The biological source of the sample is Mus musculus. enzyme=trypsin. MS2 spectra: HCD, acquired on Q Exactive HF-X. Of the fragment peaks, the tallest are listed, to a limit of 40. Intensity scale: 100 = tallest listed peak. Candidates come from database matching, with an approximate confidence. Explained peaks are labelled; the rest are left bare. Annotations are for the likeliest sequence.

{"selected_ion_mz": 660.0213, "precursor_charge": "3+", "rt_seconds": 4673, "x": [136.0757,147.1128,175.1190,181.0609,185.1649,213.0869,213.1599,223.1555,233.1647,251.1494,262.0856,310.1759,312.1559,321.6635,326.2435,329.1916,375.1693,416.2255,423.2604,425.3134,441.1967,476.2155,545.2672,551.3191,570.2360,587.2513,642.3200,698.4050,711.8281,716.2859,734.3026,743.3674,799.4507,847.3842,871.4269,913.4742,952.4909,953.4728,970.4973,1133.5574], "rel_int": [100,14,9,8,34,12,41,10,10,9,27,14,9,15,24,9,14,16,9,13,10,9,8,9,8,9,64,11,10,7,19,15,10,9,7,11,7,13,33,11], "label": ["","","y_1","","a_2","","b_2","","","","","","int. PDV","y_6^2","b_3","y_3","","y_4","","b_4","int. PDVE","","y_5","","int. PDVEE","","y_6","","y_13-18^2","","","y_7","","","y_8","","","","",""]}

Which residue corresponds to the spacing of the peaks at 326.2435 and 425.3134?
A residue mass of 99.0684, that of valine (V), matches the observed gap of 99.0699.

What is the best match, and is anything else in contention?
#1 LVLVLPDVEEQTPESPGR - 99%
Likely interfering peptide: NM(ox)LTEELYGNTFQLYK, charge 3, m/z 660.65; its peaks: 147.1128 (y_1), 262.0856 (b_2), 310.1759 (y_2), 375.1693 (b_3), 423.2604 (y_3), 476.2155 (b_4), 551.3191 (y_4), 734.3026 (b_6), 847.3842 (b_7), 913.4742 (y_7), 970.4973 (y_8), 1133.5574 (y_9)